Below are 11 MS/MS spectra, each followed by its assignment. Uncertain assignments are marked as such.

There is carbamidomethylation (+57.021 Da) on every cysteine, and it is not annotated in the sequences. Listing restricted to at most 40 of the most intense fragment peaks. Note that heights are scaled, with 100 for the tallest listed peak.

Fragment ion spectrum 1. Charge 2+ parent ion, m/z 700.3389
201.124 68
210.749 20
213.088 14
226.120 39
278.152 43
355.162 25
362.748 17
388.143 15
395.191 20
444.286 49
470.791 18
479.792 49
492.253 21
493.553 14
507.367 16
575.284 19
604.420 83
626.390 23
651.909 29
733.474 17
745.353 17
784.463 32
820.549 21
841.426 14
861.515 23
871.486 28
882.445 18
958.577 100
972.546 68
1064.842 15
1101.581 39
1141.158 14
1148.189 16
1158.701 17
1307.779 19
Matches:
* SLETSSALS[+79.9663]PSLK: probable
* SLETSS[+79.9663]ALSPSLK: outside chance
Localization is not certain.
PTMs: phosphorylation on S9; Theoretical neutral mass: 1398.6643 Da; Taxon: Homo sapiens
Matched peaks for the first candidate:
* 201.124 = b_2
* 444.286 = y_4
* 626.390 = y_6-98
* 784.463 = y_8-98
* 871.486 = y_9-98
* 882.445 = y_8
* 972.546 = y_10-98
* 1101.581 = y_11-98

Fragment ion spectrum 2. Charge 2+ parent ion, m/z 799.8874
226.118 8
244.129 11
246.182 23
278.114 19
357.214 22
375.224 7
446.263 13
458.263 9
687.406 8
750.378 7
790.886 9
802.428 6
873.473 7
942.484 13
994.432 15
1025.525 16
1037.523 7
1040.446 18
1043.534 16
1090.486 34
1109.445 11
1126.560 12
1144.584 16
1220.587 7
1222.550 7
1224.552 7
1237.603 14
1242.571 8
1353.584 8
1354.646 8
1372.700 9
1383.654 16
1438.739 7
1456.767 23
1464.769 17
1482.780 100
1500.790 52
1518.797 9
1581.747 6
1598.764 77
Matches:
* KDITTS[+79.9663]ADQIAEVK: probable
* KDITT[+79.9663]SADQIAEVK: outside chance
Localization is not certain.
PTMs: phosphorylation on S6; Theoretical neutral mass: 1597.7600 Da; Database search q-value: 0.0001; Taxon: Homo sapiens
Matched peaks for the first candidate:
* 226.118 = b_2-18
* 244.129 = b_2
* 246.182 = y_2
* 357.214 = b_3
* 375.224 = y_3
* 446.263 = y_4
* 458.263 = b_4
* 687.406 = y_6
* 790.886 = prec-18(2+)
* 802.428 = y_7
* 873.473 = y_8
* 942.484 = y_9-98
* 1043.534 = y_10-98
* 1144.584 = y_11-98
* 1224.552 = b_11
* 1242.571 = y_11
* 1353.584 = b_12
* 1372.700 = y_13-98
* 1598.764 = prec

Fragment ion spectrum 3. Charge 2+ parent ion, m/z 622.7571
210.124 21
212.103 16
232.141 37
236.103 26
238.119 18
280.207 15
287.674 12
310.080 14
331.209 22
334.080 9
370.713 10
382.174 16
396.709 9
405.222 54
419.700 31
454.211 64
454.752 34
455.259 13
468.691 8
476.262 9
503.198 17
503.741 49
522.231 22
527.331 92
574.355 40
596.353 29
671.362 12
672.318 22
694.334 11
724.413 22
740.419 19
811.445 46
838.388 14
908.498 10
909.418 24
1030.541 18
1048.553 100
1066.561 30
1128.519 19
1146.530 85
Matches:
* GT[+79.9663]PSQS[+79.9663]PVVGR: secure
PTMs: phosphorylation on T2 and phosphorylation on S6; Theoretical neutral mass: 1243.4999 Da; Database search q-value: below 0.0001; Taxon: Homo sapiens
Matched peaks:
* 232.141 = y_2
* 238.119 = b_3-98
* 331.209 = y_3
* 454.752 = y_9-98(2+)
* 503.741 = y_9(2+)
* 527.331 = y_5
* 596.353 = y_6-98
* 694.334 = y_6
* 724.413 = y_7-98
* 811.445 = y_8-98
* 908.498 = y_9-98
* 909.418 = y_8

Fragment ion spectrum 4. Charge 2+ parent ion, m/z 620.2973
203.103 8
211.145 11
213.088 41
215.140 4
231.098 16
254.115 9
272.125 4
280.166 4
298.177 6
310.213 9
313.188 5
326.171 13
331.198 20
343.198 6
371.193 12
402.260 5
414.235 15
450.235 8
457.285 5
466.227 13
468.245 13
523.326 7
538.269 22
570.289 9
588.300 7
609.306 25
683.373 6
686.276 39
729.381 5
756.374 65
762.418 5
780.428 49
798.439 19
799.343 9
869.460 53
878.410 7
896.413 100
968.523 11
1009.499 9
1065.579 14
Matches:
* ETLPISST[+79.9663]PSK: probable
* ETLPIS[+79.9663]STPSK: outside chance
Localization is not certain.
PTMs: phosphorylation on T8; Theoretical neutral mass: 1238.5795 Da; Taxon: Homo sapiens
Matched peaks for the first candidate:
* 203.103 = a_2
* 211.145 = internal LP
* 213.088 = b_2-18
* 215.140 = internal TL
* 231.098 = b_2
* 280.166 = internal PIS-18
* 298.177 = internal PIS
* 313.188 = y_3-18
* 326.171 = b_3-18
* 331.198 = y_3
* 414.235 = y_4-98
* 588.300 = y_6-98
* 686.276 = y_6
* 798.439 = y_8-98
* 878.410 = y_8-18
* 896.413 = y_8
* 1009.499 = y_9

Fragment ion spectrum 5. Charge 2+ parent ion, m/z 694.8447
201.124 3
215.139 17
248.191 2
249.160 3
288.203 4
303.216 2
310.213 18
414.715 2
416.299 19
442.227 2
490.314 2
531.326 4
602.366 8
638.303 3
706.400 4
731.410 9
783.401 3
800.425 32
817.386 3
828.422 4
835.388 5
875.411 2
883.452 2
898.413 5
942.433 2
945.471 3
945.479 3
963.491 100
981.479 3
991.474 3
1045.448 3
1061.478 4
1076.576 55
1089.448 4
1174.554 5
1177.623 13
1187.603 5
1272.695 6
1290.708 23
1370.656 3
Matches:
* LTIYS[+79.9663]EADLRK: secure
PTMs: phosphorylation on S5; Theoretical neutral mass: 1387.6748 Da; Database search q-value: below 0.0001; Taxon: Homo sapiens
Matched peaks:
* 215.139 = b_2
* 303.216 = y_2
* 310.213 = b_3-18
* 416.299 = y_3
* 531.326 = y_4
* 602.366 = y_5
* 638.303 = y_10(2+)
* 731.410 = y_6
* 800.425 = y_7-98
* 875.411 = b_8-98
* 898.413 = y_7
* 963.491 = y_8-98
* 1061.478 = y_8
* 1076.576 = y_9-98
* 1174.554 = y_9
* 1177.623 = y_10-98

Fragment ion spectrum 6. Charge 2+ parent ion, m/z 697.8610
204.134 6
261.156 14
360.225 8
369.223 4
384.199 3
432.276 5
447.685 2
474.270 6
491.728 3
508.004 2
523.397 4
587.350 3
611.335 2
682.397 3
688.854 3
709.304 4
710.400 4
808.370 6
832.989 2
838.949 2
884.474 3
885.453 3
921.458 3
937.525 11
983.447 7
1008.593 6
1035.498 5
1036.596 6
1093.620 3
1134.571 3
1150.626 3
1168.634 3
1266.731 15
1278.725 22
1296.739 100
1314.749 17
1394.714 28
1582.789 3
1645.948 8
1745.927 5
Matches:
* RASS[+79.9663]LNVLNVGGK: favoured
* RAS[+79.9663]SLNVLNVGGK: outside chance
Localization is not certain.
Matched peaks for the first candidate:
* 204.134 = y_2
* 261.156 = y_3
* 360.225 = y_4
* 384.199 = b_4-98
* 474.270 = y_5
* 587.350 = y_6
* 688.854 = prec-18(2+)
* 709.304 = b_6
* 710.400 = b_7-98
* 808.370 = b_7
* 921.458 = b_8
* 937.525 = b_9-98
* 1035.498 = b_9
* 1036.596 = b_10-98
* 1093.620 = b_11-98
* 1134.571 = b_10
* 1150.626 = b_12-98
* 1394.714 = prec

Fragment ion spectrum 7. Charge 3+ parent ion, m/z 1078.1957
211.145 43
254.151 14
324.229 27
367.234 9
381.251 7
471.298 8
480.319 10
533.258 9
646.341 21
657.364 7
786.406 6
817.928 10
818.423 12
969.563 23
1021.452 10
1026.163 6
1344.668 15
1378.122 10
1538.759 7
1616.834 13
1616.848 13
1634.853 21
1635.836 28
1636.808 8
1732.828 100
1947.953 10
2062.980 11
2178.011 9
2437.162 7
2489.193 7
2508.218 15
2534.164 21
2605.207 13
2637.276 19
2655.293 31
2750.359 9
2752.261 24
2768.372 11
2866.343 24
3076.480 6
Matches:
* GVPIIFADELDDSKPPPSSS[+79.9663]MPLILQEEK: uncertain
* GVPIIFADELDDSKPPPSS[+79.9663]SMPLILQEEK: outside chance
* GVPIIFADELDDSKPPPS[+79.9663]SSMPLILQEEK: outside chance
Localization is not certain.
Taxon: Homo sapiens
Matched peaks for the first candidate:
* 211.145 = internal PI
* 254.151 = b_3
* 324.229 = internal PII
* 367.234 = b_4
* 471.298 = internal PIIF
* 480.319 = b_5
* 533.258 = y_4
* 646.341 = y_5
* 657.364 = internal PIIFAD
* 817.928 = y_15-98(2+)
* 818.423 = y_15-98(2+) 13C
* 969.563 = y_8
* 1026.163 = y_27(3+)
* 1538.759 = y_27(2+)
* 1634.853 = y_15-98
* 1732.828 = y_15
* 1947.953 = y_17
* 2062.980 = y_18
* 2178.011 = y_19
* 2508.218 = y_23-98
* 2655.293 = y_24-98
* 2768.372 = y_25-98
* 2866.343 = y_25
* 3076.480 = y_27

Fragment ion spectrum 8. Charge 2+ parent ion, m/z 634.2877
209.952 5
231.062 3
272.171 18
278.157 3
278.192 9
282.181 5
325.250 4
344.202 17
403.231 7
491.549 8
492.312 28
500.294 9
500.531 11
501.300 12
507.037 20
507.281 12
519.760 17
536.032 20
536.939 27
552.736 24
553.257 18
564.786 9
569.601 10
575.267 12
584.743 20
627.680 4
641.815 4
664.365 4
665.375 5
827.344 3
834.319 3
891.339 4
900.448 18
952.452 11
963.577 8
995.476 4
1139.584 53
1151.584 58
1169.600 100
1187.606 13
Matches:
* LSS[+79.9663]PERDVER: uncertain
* LS[+79.9663]SPERDVER: outside chance
Localization is not certain.
Taxon: Homo sapiens
Matched peaks for the first candidate:
* 403.231 = y_3
* 900.448 = y_7
* 995.476 = b_9-98

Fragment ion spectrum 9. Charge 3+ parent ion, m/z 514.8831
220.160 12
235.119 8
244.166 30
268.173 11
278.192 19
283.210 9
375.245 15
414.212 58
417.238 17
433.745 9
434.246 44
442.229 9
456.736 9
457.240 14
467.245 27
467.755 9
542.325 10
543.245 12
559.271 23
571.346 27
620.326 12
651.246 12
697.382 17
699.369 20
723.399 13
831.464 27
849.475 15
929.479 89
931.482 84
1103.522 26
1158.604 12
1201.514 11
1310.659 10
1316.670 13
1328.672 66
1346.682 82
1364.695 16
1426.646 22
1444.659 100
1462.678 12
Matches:
* RTSS[+79.9663]PHKEES[+79.9663]PK: favoured
* RTS[+79.9663]SPHKEES[+79.9663]PK: outside chance
* RT[+79.9663]SSPHKEES[+79.9663]PK: outside chance
Localization is not certain.
Taxon: Homo sapiens
Matched peaks for the first candidate:
* 244.166 = y_2
* 414.212 = b_4-98
* 442.229 = y_4-98
* 467.245 = y_8-98(2+)
* 651.246 = y_5-18
* 699.369 = y_6-98
* 1201.514 = b_10-98

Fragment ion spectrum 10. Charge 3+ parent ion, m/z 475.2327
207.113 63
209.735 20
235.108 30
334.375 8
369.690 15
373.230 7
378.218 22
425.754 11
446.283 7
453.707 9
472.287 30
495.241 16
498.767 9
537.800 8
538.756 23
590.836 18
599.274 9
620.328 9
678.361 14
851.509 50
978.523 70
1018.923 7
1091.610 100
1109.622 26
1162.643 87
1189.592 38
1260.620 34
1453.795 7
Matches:
* YALSGHRS[+79.9663]PVTR: probable
PTMs: phosphorylation on S8; Theoretical neutral mass: 1422.6769 Da; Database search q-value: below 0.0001; Taxon: Homo sapiens
Matched peaks:
* 207.113 = a_2
* 235.108 = b_2
* 472.287 = y_4
* 495.241 = y_8(2+)
* 538.756 = y_9(2+)
* 978.523 = y_9-98
* 1091.610 = y_10-98
* 1162.643 = y_11-98
* 1189.592 = y_10
* 1260.620 = y_11

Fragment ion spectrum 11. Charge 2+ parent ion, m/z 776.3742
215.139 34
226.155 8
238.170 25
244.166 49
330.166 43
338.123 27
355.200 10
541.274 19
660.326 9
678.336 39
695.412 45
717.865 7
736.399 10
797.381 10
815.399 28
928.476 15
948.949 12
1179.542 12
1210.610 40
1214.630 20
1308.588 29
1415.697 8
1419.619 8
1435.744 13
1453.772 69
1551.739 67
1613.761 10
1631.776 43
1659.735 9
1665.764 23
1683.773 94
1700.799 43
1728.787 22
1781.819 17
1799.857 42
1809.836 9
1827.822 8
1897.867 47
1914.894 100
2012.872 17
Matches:
* RT[+79.9663]PNETTSVLEPK: probable
PTMs: phosphorylation on T2; Theoretical neutral mass: 1550.7342 Da; Taxon: Homo sapiens
Matched peaks:
* 226.155 = y_2-18
* 244.166 = y_2
* 338.123 = b_2
* 355.200 = y_3-18
* 1179.542 = b_10
* 1210.610 = b_11-98
* 1214.630 = y_11
* 1308.588 = b_11
* 1551.739 = prec

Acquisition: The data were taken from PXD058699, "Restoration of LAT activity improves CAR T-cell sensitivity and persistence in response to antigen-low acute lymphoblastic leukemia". The specimen is from Homo sapiens. Digestion protease: trypsin. Acquisition was done on Q Exactive HF-X. The software merged each recognised isotope cluster into one peak at charge 1.